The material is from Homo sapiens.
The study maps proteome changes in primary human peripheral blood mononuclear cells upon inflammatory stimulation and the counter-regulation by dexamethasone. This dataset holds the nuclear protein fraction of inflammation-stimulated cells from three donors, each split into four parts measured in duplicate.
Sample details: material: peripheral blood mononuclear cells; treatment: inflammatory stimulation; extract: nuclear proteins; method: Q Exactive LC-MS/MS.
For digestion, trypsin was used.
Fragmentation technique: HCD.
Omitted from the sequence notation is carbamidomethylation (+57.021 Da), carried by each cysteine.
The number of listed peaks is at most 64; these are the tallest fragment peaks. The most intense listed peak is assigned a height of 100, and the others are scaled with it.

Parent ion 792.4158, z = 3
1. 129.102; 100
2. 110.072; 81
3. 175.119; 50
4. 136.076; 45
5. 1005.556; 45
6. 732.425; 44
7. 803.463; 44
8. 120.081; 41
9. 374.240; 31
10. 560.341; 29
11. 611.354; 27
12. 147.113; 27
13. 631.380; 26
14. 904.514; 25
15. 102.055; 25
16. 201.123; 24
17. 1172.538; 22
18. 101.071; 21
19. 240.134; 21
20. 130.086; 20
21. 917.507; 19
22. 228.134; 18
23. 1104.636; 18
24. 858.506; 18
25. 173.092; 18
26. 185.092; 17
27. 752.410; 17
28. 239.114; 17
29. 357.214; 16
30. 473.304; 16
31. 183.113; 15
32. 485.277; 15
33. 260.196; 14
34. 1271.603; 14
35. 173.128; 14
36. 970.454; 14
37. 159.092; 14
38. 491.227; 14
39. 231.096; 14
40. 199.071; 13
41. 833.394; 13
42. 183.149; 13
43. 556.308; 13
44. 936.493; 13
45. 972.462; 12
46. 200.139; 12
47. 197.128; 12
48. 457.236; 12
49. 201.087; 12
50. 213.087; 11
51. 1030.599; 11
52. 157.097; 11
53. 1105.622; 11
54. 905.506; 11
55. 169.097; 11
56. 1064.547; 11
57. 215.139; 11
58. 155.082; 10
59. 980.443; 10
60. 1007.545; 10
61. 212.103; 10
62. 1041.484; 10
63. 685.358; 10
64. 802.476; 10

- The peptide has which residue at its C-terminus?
  It is lysine (K).

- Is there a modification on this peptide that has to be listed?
  No, nothing to report.

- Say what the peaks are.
  y1 (147.113); y2 (260.196); y3 (374.240); y4 (473.304); y5 (560.341); y6 (631.380); y7 (732.425); y8 (803.463); y9 (904.514); y10 (1005.556); y11 (1104.636); b2 (201.087); b4 (457.236); b5 (556.308); b6 (685.358); b11 (1172.538); b12 (1271.603); y1-H2O (129.102); y1-NH3 (130.086); y3-NH3 (357.214); a2 (173.092); int. AGV (228.134); Imm-Q (101.071); Imm-E (102.055)

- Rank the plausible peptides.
  AEKQVETEEAGVVTTATASVNLK (0.99)

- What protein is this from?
  PC4 and SFRS1-interacting protein (PSIP1, O75475), residues 153 to 175.

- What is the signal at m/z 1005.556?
  The identity of the m/z 1005.556 peak is y10: the last 10 residues (TTATASVNLK), charge 1+.